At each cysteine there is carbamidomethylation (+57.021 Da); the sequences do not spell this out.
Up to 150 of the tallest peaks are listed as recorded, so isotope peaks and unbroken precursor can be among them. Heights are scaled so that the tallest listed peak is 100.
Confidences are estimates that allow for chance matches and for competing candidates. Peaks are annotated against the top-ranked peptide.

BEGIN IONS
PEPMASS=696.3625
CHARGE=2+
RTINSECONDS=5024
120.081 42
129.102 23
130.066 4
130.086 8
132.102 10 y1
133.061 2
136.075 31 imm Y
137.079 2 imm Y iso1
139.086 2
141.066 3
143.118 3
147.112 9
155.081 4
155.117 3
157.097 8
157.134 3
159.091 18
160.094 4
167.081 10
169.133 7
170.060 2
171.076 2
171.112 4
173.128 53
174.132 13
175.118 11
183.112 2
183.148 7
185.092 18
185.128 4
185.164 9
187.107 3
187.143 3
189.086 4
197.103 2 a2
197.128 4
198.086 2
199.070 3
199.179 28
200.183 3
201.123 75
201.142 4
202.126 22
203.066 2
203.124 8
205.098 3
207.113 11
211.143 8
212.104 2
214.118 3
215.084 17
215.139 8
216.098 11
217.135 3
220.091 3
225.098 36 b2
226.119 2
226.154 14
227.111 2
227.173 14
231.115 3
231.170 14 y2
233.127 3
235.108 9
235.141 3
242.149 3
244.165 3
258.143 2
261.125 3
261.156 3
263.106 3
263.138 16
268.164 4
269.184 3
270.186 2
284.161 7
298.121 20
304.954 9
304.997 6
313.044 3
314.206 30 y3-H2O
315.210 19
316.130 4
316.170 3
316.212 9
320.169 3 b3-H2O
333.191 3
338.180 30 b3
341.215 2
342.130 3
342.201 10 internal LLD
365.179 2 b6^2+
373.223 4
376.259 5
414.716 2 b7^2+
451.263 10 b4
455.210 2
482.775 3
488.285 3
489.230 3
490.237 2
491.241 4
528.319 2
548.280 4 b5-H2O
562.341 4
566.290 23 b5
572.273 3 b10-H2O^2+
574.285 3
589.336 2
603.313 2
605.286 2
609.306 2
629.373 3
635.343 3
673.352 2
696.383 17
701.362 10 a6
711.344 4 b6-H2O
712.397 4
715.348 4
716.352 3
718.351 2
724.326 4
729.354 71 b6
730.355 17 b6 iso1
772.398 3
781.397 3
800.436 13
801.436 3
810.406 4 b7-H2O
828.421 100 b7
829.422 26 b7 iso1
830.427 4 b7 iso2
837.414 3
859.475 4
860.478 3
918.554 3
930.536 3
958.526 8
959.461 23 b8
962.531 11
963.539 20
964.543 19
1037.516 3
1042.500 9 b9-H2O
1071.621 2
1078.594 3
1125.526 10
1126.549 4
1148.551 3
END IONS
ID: SHLLDYVMTTVL
Reliability: 0.99
Modified residues: none; Chemical formula: C63H102N14O19S; Calculated mass: 1390.7166 Da; Protein: Pachytene checkpoint protein 2 homolog (Trip13, Q3UA06); Residues: 147-158; Precursor neutral mass: 1390.710 Da; Peptide ends: one end was not made by the enzyme; Stretches of unproven order: S1-H2

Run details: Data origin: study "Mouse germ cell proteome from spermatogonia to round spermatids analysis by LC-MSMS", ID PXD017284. Taxonomy: Mus musculus. Proteomic profiling of mouse male germ cells isolated at nine sub-stages of spermatogenesis, from spermatogonia through meiosis to round spermatids. Each sample's peptides were split into five high-pH fractions and each fraction was analysed three times. Conditions of this sample: material: male germ cells; fraction: fraction 5. Enzyme: trypsin. Mass spectrometer Q Exactive HF, fragmentation HCD.